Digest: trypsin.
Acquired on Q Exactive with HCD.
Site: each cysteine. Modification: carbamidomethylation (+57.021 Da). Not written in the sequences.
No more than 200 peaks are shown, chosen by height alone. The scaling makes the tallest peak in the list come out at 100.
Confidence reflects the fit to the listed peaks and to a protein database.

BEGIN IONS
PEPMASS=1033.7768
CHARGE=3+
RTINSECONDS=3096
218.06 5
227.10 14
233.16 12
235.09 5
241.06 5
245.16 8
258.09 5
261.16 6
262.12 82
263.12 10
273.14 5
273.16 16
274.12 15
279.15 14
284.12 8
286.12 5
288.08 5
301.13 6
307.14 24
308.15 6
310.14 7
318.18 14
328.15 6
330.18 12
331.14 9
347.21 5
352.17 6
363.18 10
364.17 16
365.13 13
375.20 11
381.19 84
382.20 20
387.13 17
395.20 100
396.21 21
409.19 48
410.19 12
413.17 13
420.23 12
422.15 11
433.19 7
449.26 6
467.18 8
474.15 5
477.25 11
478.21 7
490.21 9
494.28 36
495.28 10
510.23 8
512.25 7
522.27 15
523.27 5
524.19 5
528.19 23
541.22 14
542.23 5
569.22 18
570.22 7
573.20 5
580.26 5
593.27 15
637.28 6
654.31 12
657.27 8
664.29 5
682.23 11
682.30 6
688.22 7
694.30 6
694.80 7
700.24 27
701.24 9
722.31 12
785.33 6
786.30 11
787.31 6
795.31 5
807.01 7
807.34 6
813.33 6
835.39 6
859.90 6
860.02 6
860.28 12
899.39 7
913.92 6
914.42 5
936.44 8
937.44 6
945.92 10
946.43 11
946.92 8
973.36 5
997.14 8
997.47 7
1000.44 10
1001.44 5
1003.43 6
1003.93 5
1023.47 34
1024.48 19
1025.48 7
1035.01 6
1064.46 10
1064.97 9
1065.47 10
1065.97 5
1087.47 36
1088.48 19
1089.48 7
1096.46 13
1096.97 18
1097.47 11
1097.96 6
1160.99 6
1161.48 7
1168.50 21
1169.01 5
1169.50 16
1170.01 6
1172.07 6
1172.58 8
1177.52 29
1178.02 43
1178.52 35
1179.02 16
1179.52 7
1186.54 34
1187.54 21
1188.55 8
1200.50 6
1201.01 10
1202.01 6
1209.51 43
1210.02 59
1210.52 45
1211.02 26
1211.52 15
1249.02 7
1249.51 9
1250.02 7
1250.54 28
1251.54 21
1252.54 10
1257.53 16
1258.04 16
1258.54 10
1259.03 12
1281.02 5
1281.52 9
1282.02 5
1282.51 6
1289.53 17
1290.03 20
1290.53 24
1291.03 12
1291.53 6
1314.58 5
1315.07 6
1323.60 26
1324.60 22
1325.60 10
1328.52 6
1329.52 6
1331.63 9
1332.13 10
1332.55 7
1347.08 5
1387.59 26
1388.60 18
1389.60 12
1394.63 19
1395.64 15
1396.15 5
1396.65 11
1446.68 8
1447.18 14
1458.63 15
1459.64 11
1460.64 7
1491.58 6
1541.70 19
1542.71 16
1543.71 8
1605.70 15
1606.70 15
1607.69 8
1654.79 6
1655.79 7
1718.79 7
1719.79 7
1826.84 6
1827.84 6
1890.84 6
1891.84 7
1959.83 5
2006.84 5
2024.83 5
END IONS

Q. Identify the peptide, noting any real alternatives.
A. GFGFICPEGEDGDIFAHYSTIEM[Oxidation]DGYR, near certain, 99%

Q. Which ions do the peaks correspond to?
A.
| m/z | ion |
|---|---|
| 262.12 | b3 |
| 263.12 | b3 M+1 |
| 284.12 | internal-PEG |
| 288.08 | internal-DGD |
| 318.18 | internal-GFI |
| 352.17 | internal-FGF |
| 381.19 | a4 |
| 382.20 | a4 M+1 |
| 387.13 | internal-CPE |
| 395.20 | y3 |
| 396.21 | y3 M+1 |
| 409.19 | b4 |
| 410.19 | b4 M+1 |
| 413.17 | internal-PEGE |
| 478.21 | internal-GFIC |
| 494.28 | a5 |
| 495.28 | a5 M+1 |
| 510.23 | y4 |
| 522.27 | b5 |
| 523.27 | b5 M+1 |
| 528.19 | internal-PEGED |
| 593.27 | y5-CH4SO |
| 654.31 | a6 |
| 657.27 | y5 |
| 664.29 | b6-H2O |
| 682.30 | b6 |
| 694.30 | y11^2+ |
| 694.80 | y11^2+ M+1 |
| 722.31 | y6-CH4SO |
| 786.30 | y6 |
| 787.31 | y6 M+1 |
| 835.39 | y7-CH4SO |
| 859.90 | y14^2+ |
| 899.39 | y7 |
| 913.92 | y16-CH4SO^2+ |
| 914.42 | y16-CH4SO^2+ M+1 |
| 936.44 | y8-CH4SO |
| 937.44 | y8-CH4SO M+1 |
| 945.92 | y16^2+ |
| 946.43 | y16^2+ M+1 |
| 946.92 | y16^2+ M+2 |
| 1000.44 | y8 |
| 1001.44 | y8 M+1 |
| 1003.43 | y17^2+ |
| 1003.93 | y17^2+ M+1 |
| 1023.47 | y9-CH4SO |
| 1024.48 | y9-CH4SO M+1 |
| 1025.48 | y9-CH4SO M+2 |
| 1064.46 | y19-CH4SO^2+ |
| 1064.97 | y19-CH4SO^2+ M+1 |
| 1065.47 | y19-CH4SO^2+ M+2 |
| 1065.97 | y19-CH4SO^2+ M+3 |
| 1087.47 | y9 |
| 1088.48 | y9 M+1 |
| 1089.48 | y9 M+2 |
| 1096.46 | y19^2+ |
| 1096.97 | y19^2+ M+1 |
| 1097.47 | y19^2+ M+2 |
| 1097.96 | y19^2+ M+3 |
| 1160.99 | y20^2+ |
| 1161.48 | y20^2+ M+1 |
| 1177.52 | y21-CH4SO^2+ |
| 1178.02 | y21-CH4SO^2+ M+1 |
| 1178.52 | y21-CH4SO^2+ M+2 |
| 1179.02 | y21-CH4SO^2+ M+3 |
| 1186.54 | y10-CH4SO |
| 1187.54 | y10-CH4SO M+1 |
| 1188.55 | y10-CH4SO M+2 |
| 1200.50 | y21-H2O^2+ |
| 1201.01 | y21-NH3^2+ |
| 1209.51 | y21^2+ |
| 1210.02 | y21^2+ M+1 |
| 1210.52 | y21^2+ M+2 |
| 1211.02 | y21^2+ M+3 |
| 1250.54 | y10 |
| 1251.54 | y10 M+1 |
| 1252.54 | y10 M+2 |
| 1257.53 | y22-CH4SO^2+ |
| 1258.04 | y22-CH4SO^2+ M+1 |
| 1258.54 | y22-CH4SO^2+ M+2 |
| 1281.02 | y22-NH3^2+ |
| 1281.52 | y22-NH3^2+ M+1 |
| 1282.02 | y22-NH3^2+ M+2 |
| 1289.53 | y22^2+ |
| 1290.03 | y22^2+ M+1 |
| 1290.53 | y22^2+ M+2 |
| 1291.03 | y22^2+ M+3 |
| 1323.60 | y11-CH4SO |
| 1324.60 | y11-CH4SO M+1 |
| 1325.60 | y11-CH4SO M+2 |
| 1387.59 | y11 |
| 1388.60 | y11 M+1 |
| 1389.60 | y11 M+2 |
| 1394.63 | y12-CH4SO |
| 1395.64 | y12-CH4SO M+1 |
| 1396.65 | y12-CH4SO M+2 |
| 1458.63 | y12 |
| 1459.64 | y12 M+1 |
| 1460.64 | y12 M+2 |
| 1541.70 | y13-CH4SO |
| 1542.71 | y13-CH4SO M+1 |
| 1543.71 | y13-CH4SO M+2 |
| 1605.70 | y13 |
| 1606.70 | y13 M+1 |
| 1607.69 | y13 M+2 |
| 1654.79 | y14-CH4SO |
| 1655.79 | y14-CH4SO M+1 |
| 1718.79 | y14 |
| 1719.79 | y14 M+1 |
| 1826.84 | y16-CH4SO |
| 1827.84 | y16-CH4SO M+1 |
| 1890.84 | y16 |
| 1891.84 | y16 M+1 |

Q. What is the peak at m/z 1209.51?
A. What appears at m/z 1209.51 is y21^2+, namely the last 21 residues (PEGEDGDIFAHYSTIEMDGYR), charge 2+.

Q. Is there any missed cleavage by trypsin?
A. No site was missed.

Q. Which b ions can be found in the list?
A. b3, b4, b5 and b6.